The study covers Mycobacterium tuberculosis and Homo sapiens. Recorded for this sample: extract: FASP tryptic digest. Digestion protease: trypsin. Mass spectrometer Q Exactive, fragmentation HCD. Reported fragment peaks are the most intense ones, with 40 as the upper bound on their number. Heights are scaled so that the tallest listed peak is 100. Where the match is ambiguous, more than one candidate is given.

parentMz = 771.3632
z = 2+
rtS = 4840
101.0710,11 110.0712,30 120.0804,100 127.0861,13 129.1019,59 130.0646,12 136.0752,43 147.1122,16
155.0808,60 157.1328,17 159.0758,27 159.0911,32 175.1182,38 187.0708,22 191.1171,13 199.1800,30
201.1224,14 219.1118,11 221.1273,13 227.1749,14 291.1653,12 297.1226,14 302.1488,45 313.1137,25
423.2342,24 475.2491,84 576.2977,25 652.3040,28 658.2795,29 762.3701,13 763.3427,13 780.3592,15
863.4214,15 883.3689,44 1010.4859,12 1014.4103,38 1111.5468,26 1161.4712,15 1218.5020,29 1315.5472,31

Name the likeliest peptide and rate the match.
1. IIPGFMCQGGDFTR: 0.99

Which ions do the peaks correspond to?
101.0710: imm Q | 120.0804: imm F | 127.0861: PG-CO internal | 155.0808: PG internal | 175.1182: y1 | 199.1800: a2 | 227.1749: b2 | 302.1488: PGF internal | 423.2342: y3 | 652.3040: y6 | 658.2795: y12 2+ | 762.3701: b7 | 780.3592: y7 | 883.3689: y8 | 1014.4103: y9 | 1161.4712: y10 | 1218.5020: y11 | 1315.5472: y12

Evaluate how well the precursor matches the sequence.
Calculation gives m/z 771.3656, hence an error of -3.1 ppm.

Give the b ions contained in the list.
b2 and b7.

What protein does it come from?
Peptidyl-prolyl cis-trans isomerase A-like 4F (PPIAL4F, P0DN26, Homo sapiens), residues 56 to 69; number of other genes with the same peptide: 5.

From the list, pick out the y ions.
y1, y3, y6, y7, y8, y9, y10, y11 and y12.